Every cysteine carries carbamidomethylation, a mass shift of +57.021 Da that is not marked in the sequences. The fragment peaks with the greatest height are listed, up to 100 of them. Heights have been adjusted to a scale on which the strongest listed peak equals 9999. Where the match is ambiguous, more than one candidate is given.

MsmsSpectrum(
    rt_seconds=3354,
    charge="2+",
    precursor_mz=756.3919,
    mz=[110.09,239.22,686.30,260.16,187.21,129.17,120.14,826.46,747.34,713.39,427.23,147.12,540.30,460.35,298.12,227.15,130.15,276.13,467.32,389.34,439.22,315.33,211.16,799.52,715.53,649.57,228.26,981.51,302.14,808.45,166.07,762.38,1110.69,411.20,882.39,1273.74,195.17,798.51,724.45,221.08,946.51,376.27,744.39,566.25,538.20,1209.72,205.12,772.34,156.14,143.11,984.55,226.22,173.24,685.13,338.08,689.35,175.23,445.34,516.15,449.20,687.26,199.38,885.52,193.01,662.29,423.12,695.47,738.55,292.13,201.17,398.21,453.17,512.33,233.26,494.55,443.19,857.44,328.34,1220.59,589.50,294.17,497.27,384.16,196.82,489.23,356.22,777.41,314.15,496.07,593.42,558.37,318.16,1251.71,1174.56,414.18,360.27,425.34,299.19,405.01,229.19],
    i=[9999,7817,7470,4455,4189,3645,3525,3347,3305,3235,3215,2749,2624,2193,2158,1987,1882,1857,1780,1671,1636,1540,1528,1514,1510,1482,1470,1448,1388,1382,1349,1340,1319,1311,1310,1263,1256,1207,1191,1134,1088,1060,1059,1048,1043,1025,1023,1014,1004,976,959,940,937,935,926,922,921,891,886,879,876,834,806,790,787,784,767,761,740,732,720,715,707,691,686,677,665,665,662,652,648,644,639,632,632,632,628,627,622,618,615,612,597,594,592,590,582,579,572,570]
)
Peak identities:
129.17: y1-H2O
147.12: y1
211.16: a2
221.08: b2-H2O
239.22: b2
260.16: y2
389.34: y3
439.22: a4
449.20: b4-H2O
460.35: y4
467.32: b4
566.25: b5
589.50: y5
686.30: y6
687.26: y6 13C
695.47: b6-H2O
713.39: b6
747.34: prec-H2O++
798.51: a7
799.52: y7
808.45: b7-H2O
826.46: b7
946.51: y8
1174.56: y10
1273.74: y11
Leading candidate: HTVEVM[+15.9949]IPEAEIK
Est. probability: 0.99
PTMs: oxidation on M6 | Molecular formula: C66H110N16O22S | Precursor mass error: -0.6 ppm | Bond coverage: 11 of 12 | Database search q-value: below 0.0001 | Observed mass: 1510.769 Da | Order not fixed by the main ion series: H1-T2

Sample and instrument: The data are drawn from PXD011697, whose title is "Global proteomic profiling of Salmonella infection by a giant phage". Sample conditions: organism: Salmonella enterica serovar Typhimurium; material: cells; medium: M9CA medium with glucose. The proteins underwent trypsin digestion. Instrument of acquisition: Orbitrap Fusion Lumos. Fragments were measured at unit resolution, so match them within 0.5 m/z.